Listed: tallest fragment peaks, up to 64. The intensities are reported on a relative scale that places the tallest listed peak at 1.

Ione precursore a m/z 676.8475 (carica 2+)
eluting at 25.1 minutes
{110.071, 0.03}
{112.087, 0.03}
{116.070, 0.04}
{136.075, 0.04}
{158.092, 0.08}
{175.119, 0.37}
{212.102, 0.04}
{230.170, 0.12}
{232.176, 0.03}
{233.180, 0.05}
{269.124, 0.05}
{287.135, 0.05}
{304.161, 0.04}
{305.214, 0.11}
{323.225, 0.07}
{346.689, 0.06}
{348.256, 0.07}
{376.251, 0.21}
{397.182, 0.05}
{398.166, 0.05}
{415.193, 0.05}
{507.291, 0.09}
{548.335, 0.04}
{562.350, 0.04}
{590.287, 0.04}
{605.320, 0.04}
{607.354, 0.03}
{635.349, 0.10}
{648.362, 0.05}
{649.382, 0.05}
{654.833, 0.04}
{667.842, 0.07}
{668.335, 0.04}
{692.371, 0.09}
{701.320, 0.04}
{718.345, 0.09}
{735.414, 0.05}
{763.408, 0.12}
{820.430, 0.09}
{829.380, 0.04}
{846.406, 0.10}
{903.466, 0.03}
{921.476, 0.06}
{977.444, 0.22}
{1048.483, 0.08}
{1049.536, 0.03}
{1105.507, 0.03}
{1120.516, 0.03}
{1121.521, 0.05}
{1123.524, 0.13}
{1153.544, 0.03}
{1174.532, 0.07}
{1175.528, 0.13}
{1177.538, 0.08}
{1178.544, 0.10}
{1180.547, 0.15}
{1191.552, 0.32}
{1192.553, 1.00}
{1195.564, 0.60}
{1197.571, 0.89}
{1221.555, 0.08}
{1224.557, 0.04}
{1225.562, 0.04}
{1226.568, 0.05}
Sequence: (tmtpro)-AMQGAGTQER
Estimated confidence: 99%
Next best: nothing close
Modified residues: a TMTpro tag on the N-terminus; Chemical formula: C48[13C]7H94N16[15N]2O19S; Theoretical neutral mass: 1351.6839 Da; Precursor mass error: -2.5 ppm; Share of listed intensity explained: 33%; Backbone bonds with an ion: 9 of 9; Order taken from the database: none
Marked peaks: 175.119 y1; 977.444 y9; 376.251 b1; 763.408 b5; 305.214 cleaved tag; 635.349 b3; 846.406 y8; 718.345 y7; 820.430 b6; 692.371 b4; 507.291 b2; 158.092 y1-NH3; 667.842 parent-H2O(2+); 348.256 a1; 921.476 b7; 415.193 y3-NH3; 287.135 y2-NH3; 735.414 a5; 304.161 y2; 701.320 y7-NH3; 590.287 y5; 829.380 y8-NH3; 668.335 parent-NH3(2+); 112.087 R-NH3 immonium; 1049.536 b8; 903.466 b7-H2O; 607.354 a3

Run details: The sample is from Homo sapiens. Protease: trypsin. Fragmentation was carried out by HCD, with Orbitrap Exploris 480 as the instrument.